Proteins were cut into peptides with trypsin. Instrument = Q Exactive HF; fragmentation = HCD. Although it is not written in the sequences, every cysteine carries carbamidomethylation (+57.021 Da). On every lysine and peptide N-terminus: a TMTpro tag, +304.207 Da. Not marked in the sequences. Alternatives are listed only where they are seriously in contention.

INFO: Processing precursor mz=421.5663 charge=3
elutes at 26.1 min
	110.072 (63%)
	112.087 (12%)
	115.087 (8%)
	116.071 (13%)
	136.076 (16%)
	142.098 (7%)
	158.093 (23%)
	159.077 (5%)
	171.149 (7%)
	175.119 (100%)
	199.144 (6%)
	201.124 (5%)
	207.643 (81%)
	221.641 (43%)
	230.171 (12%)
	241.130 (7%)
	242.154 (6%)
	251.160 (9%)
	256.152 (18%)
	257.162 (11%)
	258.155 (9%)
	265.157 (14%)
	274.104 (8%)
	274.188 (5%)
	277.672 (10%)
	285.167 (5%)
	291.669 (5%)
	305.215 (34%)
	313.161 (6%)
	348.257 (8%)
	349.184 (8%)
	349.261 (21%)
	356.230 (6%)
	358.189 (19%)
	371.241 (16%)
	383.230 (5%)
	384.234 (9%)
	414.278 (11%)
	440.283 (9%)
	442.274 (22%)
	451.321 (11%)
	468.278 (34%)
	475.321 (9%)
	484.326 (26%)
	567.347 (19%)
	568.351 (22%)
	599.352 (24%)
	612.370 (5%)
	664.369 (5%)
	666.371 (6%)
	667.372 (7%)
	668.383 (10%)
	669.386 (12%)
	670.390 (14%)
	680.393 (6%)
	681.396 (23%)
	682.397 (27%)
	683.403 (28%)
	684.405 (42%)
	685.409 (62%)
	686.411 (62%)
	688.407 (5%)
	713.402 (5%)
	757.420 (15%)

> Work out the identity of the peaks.
175.119 [y1 +R]; 442.274 [b1 +H]; 221.641 [b1++]; 265.157 [b2++ +S]; 358.189 [b4++ +AD]; 158.093 [y1-NH3]; 258.155 [y2-CH4SO]; 371.241 [y3-CH4SO]; 484.326 [y4-CH4SO]; 599.352 [y5-CH4SO]; 670.390 [y6-CH4SO]; 757.420 [y7-CH4SO]; 256.152 [b2-H2O++]; 291.669 [b3-H2O++]; 349.184 [b4-H2O++]; 414.278 [a1]; 274.104 [int SAD]; 110.072 [imm(H)]; 112.087 [imm(R-NH3)]; 305.215 [cleaved tag]

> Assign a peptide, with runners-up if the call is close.
HSADLLM(+15.99)R
Match probability: 0.95

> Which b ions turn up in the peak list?
b1, b2 and b4.

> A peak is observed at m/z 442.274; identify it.
The peak at m/z 442.274 is b1: the first residue (H), charge 1+.

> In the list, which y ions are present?
y1.

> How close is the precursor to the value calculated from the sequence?
Referenced to the computed m/z of 421.5664, the error is -0.2 ppm.